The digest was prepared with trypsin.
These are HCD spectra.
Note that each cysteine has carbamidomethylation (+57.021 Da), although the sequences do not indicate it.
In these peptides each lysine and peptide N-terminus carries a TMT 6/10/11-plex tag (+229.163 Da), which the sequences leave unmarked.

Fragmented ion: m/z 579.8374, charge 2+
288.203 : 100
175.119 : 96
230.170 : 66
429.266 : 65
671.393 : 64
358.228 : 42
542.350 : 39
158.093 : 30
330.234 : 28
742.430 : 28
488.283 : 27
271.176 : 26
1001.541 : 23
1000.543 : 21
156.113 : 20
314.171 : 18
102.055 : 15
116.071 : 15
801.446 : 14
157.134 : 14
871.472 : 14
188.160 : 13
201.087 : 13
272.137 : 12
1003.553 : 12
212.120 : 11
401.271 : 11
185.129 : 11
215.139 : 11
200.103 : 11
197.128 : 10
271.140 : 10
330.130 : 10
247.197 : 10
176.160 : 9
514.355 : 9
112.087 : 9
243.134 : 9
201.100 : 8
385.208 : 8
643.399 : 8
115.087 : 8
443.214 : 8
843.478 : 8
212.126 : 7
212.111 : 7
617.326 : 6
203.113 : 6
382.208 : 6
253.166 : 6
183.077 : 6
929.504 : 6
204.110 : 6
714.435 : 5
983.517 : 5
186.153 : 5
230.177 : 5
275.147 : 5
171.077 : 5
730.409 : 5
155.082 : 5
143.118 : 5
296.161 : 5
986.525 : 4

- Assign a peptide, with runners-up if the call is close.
  QAIEAEIR [99%]

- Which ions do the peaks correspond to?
  E immonium 102.055, R-NH3 immonium 112.087, internal AI-CO 157.134, y1-NH3 158.093, y1 175.119, internal EA-H2O 183.077, internal AI 185.129, internal EA 201.087, internal IE-CO 215.139, intact tag 230.170, internal IE 243.134, y2-NH3 271.176, y2 288.203, internal AIE-H2O 296.161, internal AIE 314.171, internal EAE 330.130, a1 330.234, b1 358.228, internal AIEA 385.208, a2 401.271, b2 429.266, internal IEAE 443.214, y4 488.283, a3 514.355, b3 542.350, y5 617.326, a4 643.399, b4 671.393, a5 714.435, y6 730.409, b5 742.430, y7 801.446, a6 843.478, b6 871.472

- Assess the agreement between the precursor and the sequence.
  The deviation from the calculated m/z of 579.8376 is -0.4 ppm.

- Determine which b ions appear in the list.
  b1, b2, b3, b4, b5 and b6.

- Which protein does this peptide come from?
  Transitional endoplasmic reticulum ATPase TER94 (TER94, Q7KN62), residues 698 to 705 (shared; other genes: 1).